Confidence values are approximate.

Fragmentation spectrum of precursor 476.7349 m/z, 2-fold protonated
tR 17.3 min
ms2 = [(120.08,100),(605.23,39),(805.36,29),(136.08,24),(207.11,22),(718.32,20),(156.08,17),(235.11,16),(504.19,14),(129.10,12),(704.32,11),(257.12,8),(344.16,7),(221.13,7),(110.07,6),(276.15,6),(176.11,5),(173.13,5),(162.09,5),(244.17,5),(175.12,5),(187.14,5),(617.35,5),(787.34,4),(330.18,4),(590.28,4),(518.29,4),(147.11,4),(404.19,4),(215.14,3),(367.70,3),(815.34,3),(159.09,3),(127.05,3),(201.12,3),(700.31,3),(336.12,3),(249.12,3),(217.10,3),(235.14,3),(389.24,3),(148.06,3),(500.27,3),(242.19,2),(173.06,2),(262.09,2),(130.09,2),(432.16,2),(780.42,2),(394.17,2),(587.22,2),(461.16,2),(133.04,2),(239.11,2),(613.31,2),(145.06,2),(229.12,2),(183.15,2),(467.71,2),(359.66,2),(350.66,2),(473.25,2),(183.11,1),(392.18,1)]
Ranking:
1. GDYVELKE (0.85)
Mass error: +0.3 ppm | Bonds covered: 6 of 7 | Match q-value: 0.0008 | Cleavage: one end was not made by the enzyme | Order not shown by the fragments: G1-D2
Peak labels:
ion	m/z
immonium Y	136.08
a2	145.06
y1	148.06
b2	173.06
y2	276.15
b3	336.12
y3	389.24
y4-H2O	500.27
y4	518.29
y5	617.35
y6	780.42

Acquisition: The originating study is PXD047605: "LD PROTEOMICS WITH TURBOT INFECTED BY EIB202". Sample: Scophthalmus maximus. Sample details: material: liver lipid droplets; time: 48 hours post-injection; treatment: PBS injection (control). The digestion used trypsin. For these measurements the instrument was Q Exactive HF and fragmentation was done by HCD.